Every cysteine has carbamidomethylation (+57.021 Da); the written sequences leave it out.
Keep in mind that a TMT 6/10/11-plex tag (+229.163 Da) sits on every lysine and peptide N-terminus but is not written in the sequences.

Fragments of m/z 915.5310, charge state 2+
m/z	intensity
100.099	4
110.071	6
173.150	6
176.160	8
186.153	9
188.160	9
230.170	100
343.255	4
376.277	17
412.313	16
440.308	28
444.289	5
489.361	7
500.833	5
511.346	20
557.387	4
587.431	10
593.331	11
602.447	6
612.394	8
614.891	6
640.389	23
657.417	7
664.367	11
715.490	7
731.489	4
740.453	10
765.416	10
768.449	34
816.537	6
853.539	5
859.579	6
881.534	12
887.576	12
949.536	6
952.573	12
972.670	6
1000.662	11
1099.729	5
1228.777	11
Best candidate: PLAEQIAITAGCK
Estimated confidence: secure, 99%
Mods: only the fixed ones | Precursor mass error: -0.7 ppm | Explained intensity: 66% | Bonds covered: 10 of 12 | Protein: Liver carboxylesterase 1 (CES1, P23141) | Organism: Homo sapiens | Observed mass: 1829.047 Da | Order not fixed by the main ion series: P1-L2, G11-C12
Interpreted peaks: whole tag = 230.170, y1 = 376.277, a2 = 412.313, b2 = 440.308, b3 = 511.346, y3 = 593.331, a4 = 612.394, b4 = 640.389, y4 = 664.367, a5 = 740.453, y5 = 765.416, b5 = 768.449, a6 = 853.539, b6 = 881.534, y7 = 949.536, b7 = 952.573

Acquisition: The sample was prepared from Homo sapiens. The study measures time-resolved protein secretion of the hepatocyte cell lines HepG2 and HepaRG after acute-phase stimulation with IL1b or IL6, using short serum-free collection windows over several days. It also tests ADAM and matrix metalloprotease inhibitors, such as TAPI-0, for their effect on cell surface shedding. Samples were multiplexed with TMT labels. Recorded for this sample: material: secretome (cell culture supernatant). Proteins were proteolysed with trypsin. For these measurements the instrument was Q Exactive.